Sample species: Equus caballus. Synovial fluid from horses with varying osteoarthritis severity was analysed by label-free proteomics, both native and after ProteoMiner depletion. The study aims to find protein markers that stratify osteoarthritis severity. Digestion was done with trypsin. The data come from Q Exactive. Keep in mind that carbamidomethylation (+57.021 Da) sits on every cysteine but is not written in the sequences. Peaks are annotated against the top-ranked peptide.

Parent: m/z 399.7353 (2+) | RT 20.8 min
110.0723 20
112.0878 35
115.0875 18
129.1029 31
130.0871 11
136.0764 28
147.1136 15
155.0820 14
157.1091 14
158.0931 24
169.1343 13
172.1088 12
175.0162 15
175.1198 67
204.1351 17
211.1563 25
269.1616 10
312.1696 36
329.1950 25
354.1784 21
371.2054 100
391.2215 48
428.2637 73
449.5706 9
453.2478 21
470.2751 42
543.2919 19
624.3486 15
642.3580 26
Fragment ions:
mz,ion
112.0878,Imm-R-NH3
155.0820,internal PG
157.1091,y1-H2O
158.0931,y1-NH3
175.1198,y1
312.1696,y3-NH3
329.1950,y3
354.1784,b3-NH3
371.2054,b3
391.2215,p-NH3++
428.2637,y4
453.2478,b4-NH3
470.2751,b4
543.2919,y5
624.3486,b6
642.3580,y6
Rank 1: RVDVPGR (almost certain)
Modifications: none
Formula: C33H59N13O10
Theoretical neutral mass: 797.4508 Da
Share of listed intensity explained: 72%
Backbone bonds with an ion: 5 of 6
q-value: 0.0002
Species: Equus caballus
Measured neutral mass: 797.456 Da